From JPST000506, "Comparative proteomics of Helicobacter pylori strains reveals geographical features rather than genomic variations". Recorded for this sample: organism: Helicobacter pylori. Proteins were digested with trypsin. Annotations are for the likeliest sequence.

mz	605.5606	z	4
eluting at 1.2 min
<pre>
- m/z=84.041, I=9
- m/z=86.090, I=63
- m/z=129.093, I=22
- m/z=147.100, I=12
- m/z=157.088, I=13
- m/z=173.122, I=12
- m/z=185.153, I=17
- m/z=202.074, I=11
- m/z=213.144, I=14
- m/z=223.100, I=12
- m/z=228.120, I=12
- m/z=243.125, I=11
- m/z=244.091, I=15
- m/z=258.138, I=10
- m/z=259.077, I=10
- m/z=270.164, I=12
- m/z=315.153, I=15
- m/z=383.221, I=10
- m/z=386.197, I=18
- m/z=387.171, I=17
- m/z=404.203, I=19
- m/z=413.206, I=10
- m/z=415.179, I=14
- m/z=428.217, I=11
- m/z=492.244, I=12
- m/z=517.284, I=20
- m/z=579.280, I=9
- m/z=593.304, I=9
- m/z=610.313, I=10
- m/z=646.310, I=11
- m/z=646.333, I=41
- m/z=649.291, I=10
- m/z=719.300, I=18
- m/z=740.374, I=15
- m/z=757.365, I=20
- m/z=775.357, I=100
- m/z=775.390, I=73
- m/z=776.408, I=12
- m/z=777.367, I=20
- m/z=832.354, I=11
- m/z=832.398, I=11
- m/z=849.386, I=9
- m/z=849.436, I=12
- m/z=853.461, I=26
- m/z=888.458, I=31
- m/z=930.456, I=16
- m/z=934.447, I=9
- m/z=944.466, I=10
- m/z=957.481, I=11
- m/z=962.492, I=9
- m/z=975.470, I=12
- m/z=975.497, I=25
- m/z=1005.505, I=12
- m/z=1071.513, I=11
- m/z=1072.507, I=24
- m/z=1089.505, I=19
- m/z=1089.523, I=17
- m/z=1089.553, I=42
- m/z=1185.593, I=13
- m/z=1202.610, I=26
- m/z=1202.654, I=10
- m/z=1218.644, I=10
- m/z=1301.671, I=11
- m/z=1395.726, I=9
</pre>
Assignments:
ion	m/z
y(3)	404.20
y(4)	517.28
y(5)	646.33
y(6)	775.39
y(7)	888.46
y(8)	975.50
y(9)	1089.55
y(10)	1202.61
y(11)	1301.67
b(9)	934.45
b(10)	1005.51
y(2)-H2O	258.14
y(3)-H2O	386.20
y(5)-NH3 2+	315.15
y(6)-H2O	757.37
y(8)-H2O	957.48
y(9)-H2O	1071.51
y(9)-NH3	1072.51
y(10)-NH3	1185.59
y(10)-NH3 2+	593.30
Leading candidate: GVISYATNQALVINSLEELQEK 0.90
Elemental formula: C106H175N27O37
Theoretical neutral mass: 2418.2642 Da
Error: -21.0 ppm
Explained intensity: 39%
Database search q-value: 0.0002
Source protein: 4-hydroxy-3-methylbut-2-enyl diphosphate reductase (ispH, A0A0B2EEE6)
Observed mass: 2418.213 Da
Order not shown by the fragments: G1-Q9, Q20-K22